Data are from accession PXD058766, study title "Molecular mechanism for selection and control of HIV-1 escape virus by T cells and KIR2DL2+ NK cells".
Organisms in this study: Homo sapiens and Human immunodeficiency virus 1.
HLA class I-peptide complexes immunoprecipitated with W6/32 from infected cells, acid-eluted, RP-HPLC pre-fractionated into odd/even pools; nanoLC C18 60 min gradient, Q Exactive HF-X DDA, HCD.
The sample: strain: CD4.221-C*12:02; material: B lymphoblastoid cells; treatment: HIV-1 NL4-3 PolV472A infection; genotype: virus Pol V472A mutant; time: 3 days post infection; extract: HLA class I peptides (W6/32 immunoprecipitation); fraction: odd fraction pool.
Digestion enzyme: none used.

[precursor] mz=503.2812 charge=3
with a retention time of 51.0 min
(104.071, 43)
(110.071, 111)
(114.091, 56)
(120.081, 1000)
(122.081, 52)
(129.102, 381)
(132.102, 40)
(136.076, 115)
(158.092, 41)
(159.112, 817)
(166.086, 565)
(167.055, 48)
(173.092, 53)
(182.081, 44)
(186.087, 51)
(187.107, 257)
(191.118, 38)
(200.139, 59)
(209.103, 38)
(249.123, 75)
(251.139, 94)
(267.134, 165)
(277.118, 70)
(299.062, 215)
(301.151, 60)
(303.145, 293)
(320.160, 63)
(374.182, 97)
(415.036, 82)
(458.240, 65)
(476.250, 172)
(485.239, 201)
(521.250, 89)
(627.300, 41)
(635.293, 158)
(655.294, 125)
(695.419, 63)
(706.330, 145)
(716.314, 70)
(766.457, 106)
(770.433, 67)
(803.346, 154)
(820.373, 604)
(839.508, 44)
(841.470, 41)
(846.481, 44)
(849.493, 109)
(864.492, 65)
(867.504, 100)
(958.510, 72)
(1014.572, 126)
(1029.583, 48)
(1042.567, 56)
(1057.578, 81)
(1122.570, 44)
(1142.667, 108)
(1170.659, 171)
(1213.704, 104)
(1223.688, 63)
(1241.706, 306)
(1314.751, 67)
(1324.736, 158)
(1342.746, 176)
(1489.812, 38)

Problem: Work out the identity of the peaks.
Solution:
mz,ion
120.08,imm F
166.09,y1
1241.71,b12
1342.75,b13
476.25,b4
1170.66,b11
267.13,y2
1324.74,b13-H2O
1014.57,y10-H2O
1142.67,a11
1213.70,a12
1057.58,b10
249.12,y2-H2O
958.51,b9
1314.75,a13
864.49,y8
458.24,b4-H2O
1223.69,b12-H2O
320.16,y3-H2O
200.14,b2
1029.58,a10
846.48,y8-H2O

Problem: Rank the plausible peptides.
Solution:
  KAFEPATGRVIATF, probability 0.99
Likely interfering peptide: SVNANFAHF, 2+, precursor 503.74. Ions: b2 187.11, b3 301.15, y2 303.15, y3 374.18, y4 521.25, y5 635.29, y6 706.33, y7 820.37